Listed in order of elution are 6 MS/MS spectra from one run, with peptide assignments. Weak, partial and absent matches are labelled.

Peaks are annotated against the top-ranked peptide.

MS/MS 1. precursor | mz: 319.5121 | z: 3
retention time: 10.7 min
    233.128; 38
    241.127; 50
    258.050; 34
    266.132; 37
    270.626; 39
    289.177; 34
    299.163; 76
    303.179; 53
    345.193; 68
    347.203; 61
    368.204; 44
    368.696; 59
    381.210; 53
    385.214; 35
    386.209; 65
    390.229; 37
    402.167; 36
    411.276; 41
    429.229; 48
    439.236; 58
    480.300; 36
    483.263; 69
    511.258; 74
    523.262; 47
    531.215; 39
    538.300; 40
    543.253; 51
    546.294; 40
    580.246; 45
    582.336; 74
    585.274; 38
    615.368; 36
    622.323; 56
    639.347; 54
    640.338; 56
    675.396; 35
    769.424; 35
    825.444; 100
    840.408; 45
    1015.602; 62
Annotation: none
Likeliest peptide: not identified

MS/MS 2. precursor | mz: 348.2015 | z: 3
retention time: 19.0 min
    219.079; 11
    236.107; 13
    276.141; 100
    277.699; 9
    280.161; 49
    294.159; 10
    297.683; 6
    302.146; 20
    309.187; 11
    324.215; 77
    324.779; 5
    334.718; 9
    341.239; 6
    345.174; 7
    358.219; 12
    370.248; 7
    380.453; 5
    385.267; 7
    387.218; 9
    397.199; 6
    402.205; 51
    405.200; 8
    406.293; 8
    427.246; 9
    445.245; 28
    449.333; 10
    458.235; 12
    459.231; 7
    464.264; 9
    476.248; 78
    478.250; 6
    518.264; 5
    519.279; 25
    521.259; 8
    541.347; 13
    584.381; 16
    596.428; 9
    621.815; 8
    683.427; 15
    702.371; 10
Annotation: none
Likeliest peptide: no peptide assigned

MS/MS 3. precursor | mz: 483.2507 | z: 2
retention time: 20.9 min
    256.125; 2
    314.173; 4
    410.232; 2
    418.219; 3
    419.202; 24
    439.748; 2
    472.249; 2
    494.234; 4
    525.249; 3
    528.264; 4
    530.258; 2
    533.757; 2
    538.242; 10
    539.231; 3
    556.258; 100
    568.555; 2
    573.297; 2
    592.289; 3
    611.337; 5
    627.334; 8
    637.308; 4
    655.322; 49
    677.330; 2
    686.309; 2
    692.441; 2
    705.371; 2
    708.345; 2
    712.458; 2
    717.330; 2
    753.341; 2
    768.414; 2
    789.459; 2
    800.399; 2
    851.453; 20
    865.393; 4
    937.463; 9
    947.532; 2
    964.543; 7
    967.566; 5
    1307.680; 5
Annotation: none
Likeliest peptide: no confident match

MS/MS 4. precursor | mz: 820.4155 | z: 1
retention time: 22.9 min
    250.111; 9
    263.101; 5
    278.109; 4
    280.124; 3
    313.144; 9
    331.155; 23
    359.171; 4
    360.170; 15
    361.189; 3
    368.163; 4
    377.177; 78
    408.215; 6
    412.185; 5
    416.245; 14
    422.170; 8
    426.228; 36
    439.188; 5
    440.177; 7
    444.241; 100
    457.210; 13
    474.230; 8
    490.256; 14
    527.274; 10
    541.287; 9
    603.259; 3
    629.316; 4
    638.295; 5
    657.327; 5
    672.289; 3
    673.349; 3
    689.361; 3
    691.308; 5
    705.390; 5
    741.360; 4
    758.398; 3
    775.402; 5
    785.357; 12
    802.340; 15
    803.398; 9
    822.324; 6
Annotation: 280.124 -> y3, 377.177 -> y4, 490.256 -> y5, 331.155 -> b4, 444.241 -> b5, 541.287 -> b6, 359.171 -> y4-18, 313.144 -> b4-18, 426.228 -> b5-18, 416.245 -> a5
Likeliest peptide: GTTALPGGF 85%
Theoretical neutral mass: 819.4127 Da | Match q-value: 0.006 | Taxon: Homo sapiens

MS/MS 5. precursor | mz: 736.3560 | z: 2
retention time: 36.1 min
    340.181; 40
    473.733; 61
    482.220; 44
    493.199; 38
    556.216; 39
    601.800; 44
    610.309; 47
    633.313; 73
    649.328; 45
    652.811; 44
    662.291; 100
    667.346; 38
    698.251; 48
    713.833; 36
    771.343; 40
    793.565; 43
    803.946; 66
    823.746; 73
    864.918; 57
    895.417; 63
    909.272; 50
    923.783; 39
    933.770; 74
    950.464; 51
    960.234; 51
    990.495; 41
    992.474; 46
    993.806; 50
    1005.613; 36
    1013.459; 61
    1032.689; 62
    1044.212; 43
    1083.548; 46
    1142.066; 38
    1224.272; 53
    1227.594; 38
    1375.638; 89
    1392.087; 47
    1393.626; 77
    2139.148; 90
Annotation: none
Likeliest peptide: unassigned

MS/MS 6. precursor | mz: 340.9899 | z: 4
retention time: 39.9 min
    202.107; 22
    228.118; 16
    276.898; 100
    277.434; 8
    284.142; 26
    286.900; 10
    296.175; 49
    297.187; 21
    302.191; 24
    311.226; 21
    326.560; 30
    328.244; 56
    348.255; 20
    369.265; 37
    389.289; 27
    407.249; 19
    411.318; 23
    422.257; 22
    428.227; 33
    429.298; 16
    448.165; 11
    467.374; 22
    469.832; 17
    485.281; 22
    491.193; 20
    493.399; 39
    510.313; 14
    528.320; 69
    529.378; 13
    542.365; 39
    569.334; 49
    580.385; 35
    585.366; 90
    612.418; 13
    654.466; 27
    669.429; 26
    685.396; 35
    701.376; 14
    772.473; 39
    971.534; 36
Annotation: none
Likeliest peptide: no peptide assigned

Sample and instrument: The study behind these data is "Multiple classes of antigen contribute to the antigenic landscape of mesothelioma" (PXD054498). In terms of species, the sample is from Homo sapiens. Recorded for this sample: material: pleural effusion cells; clinical group: epithelioid malignant pleural mesothelioma; extract: HLA class I peptides (W6/32 immunoprecipitation). Data were acquired on peptides that had not been treated with a protease. Instrument of acquisition: Bruker Daltonics timsTOF series.